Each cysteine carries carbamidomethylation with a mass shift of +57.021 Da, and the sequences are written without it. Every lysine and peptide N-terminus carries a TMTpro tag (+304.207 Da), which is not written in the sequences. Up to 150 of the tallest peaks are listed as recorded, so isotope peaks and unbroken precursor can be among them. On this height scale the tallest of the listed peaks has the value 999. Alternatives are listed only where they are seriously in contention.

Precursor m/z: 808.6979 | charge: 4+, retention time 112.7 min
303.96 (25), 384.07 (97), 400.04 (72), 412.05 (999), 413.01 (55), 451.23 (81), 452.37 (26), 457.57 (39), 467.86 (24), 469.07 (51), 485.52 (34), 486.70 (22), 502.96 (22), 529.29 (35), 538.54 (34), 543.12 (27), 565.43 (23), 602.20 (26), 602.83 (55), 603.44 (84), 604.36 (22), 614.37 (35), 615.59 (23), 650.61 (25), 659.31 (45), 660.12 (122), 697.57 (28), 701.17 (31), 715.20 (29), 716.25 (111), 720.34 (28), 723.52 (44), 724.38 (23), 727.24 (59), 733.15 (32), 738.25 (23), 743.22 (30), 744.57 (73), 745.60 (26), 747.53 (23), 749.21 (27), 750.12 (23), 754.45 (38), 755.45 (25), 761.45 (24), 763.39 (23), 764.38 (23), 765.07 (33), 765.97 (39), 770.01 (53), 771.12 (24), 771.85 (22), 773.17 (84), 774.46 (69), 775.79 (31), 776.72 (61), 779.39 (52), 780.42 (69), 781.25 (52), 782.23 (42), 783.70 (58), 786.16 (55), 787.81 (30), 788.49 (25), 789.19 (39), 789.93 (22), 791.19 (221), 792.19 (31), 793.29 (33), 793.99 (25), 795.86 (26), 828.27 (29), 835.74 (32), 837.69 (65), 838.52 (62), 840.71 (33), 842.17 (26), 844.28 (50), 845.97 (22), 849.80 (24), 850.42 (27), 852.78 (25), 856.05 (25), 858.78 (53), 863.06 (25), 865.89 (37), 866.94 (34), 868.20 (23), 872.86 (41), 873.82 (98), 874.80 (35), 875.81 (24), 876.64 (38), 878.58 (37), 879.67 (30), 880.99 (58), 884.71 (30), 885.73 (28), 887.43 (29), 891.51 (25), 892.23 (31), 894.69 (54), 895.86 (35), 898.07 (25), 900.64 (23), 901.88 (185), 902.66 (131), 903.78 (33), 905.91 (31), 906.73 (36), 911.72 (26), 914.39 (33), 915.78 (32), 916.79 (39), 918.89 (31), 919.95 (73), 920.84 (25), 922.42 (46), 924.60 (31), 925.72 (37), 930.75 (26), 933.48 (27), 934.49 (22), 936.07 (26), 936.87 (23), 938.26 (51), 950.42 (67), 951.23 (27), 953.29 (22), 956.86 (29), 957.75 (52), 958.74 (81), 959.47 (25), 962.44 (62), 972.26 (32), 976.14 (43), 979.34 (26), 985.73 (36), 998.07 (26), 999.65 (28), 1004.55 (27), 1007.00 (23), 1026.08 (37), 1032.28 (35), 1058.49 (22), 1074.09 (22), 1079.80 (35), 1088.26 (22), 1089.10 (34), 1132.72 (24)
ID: VTSEVALAEILGADLQM(ox)LSGDPHLK
Confidence: secure, 99%
Precursor error: -2.9 ppm | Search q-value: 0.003 | Protein match: Retinol-binding protein 3 (RBP3, P10745) | Position in protein: 975-999 | Protein's organism: Homo sapiens | Neutral mass: 3230.762 Da | Residues whose order the peaks leave open: V1-A6, A8-L11, G12-L24
Peaks accounted for: 451.23 (y1) | 452.37 (y1 13C) | 716.25 (b11^2+) | 891.51 (b6) | 901.88 (y14^2+) | 1004.55 (b7)

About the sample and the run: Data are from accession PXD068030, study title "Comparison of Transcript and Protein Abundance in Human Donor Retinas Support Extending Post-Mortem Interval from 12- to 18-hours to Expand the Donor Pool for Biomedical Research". Sample organism: Homo sapiens. Retina punches were lysed in SDS/TEAB by bead beating and sonication, then S-Trap trypsin digested and TMTpro 16-plex labelled. The mixture was split into 20 online high-pH fractions, then run on low-pH 140-min RP LC on an Orbitrap Eclipse with SPS-MS3. Recorded for this sample: material: retina (macular punch inferior to fovea); mixed in multiplex: post-mortem interval 12 h and 18 h, 7 donors; fraction: high pH fraction 90% acetonitrile. Digested with trypsin. Instrument used: Orbitrap Eclipse. Fragmentation used: CID. The fragment scans are low resolution (about ±0.5 m/z).